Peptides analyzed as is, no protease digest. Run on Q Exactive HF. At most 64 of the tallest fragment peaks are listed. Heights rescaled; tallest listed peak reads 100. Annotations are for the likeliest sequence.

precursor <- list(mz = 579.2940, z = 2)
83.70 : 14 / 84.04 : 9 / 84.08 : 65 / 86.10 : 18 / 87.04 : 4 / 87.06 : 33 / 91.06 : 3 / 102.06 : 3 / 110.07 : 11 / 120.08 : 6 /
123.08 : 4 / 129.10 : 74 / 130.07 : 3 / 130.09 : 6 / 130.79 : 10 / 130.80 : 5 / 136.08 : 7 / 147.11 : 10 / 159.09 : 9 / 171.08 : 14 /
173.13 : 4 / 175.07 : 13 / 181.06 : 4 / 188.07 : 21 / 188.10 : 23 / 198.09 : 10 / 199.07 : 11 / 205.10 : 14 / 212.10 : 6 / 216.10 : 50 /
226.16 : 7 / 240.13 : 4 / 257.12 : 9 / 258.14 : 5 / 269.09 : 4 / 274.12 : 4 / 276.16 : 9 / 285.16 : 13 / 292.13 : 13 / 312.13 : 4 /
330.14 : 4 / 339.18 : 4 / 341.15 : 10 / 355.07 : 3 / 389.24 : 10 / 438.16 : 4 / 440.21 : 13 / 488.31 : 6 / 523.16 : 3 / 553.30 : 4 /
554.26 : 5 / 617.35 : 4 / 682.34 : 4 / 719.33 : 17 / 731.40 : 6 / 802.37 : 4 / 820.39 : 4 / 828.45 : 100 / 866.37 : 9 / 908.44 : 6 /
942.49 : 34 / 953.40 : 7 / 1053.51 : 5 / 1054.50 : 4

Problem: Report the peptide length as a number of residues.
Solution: Residues: 10.

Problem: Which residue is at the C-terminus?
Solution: Lysine, written K.

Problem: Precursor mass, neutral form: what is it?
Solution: Computed: 1156.573 Da. Method: (m/z − 1.00728) × 2.

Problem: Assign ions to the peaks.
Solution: y1 = 147.11, y2 = 276.16, y3 = 389.24, y4 = 488.31, y5 = 617.35, y6 = 731.40, y7 = 828.45, y8 = 942.49, b2 = 216.10, b3 = 330.14, y1-H2O = 129.10, y1-NH3 = 130.09, y2-H2O = 258.14, b2-H2O = 198.09, b2-NH3 = 199.07, b3-H2O = 312.13, a1 = 87.06, a2 = 188.10, internal-NP = 212.10, internal-PNE = 341.15, internal-PNEV = 440.21, internal-PNEVL = 553.30, internal-PNEVLE = 682.34, imm(E-H2O) = 84.04, imm(K-NH3) = 84.08, imm(L/I) = 86.10, imm(E) = 102.06

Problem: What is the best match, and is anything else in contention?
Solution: NTNPNEVLEK - confident

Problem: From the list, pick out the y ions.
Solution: y1, y2, y3, y4, y5, y6, y7 and y8.

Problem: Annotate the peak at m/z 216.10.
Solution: At m/z 216.10 the ion is b2, which denotes the first 2 residues (NT), charge 1+.

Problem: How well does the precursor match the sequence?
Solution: That is an error of +0.9 ppm, since the calculated m/z is 579.2935.

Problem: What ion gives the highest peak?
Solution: m/z: 828.45 | Ion: y7 | Description: the last 7 residues (PNEVLEK), charge 1+